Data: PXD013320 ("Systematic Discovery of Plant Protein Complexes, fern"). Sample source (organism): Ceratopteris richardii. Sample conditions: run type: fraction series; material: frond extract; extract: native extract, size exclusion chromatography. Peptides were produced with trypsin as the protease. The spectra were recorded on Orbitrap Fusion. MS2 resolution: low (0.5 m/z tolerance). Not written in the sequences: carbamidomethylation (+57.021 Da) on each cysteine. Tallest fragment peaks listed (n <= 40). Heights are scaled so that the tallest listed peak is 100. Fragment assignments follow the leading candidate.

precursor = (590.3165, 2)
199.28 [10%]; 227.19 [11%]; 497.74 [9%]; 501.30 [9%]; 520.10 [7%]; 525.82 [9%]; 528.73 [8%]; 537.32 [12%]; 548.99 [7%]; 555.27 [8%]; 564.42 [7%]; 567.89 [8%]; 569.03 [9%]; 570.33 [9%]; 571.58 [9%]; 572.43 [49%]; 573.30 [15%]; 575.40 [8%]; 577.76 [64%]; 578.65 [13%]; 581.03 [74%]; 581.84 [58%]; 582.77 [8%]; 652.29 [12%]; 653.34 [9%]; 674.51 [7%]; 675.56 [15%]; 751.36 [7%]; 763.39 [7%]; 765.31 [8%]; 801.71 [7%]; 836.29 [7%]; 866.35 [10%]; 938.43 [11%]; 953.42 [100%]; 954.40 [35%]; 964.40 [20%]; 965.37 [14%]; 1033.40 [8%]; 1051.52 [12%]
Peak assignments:
953.42	y8
581.03	prec-H2O++
954.40	y8 M+1
537.32	y4
652.29	y5
227.19	b2
866.35	y7
199.28	a2
765.31	y6
1033.40	b9
520.10	y4-NH3
Top hit: LISTIDDFQK
How sure: very strong
Modified residues: none
Formula: C53H86N12O18
Theoretical neutral mass: 1178.6183 Da
Precursor error: +0.1 ppm
Explained intensity: 41%
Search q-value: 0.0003
Source protein: AB hydrolase-1 domain-containing protein (KP509_35G011200, A0A8T2QEE3)
Species: Ceratopteris richardii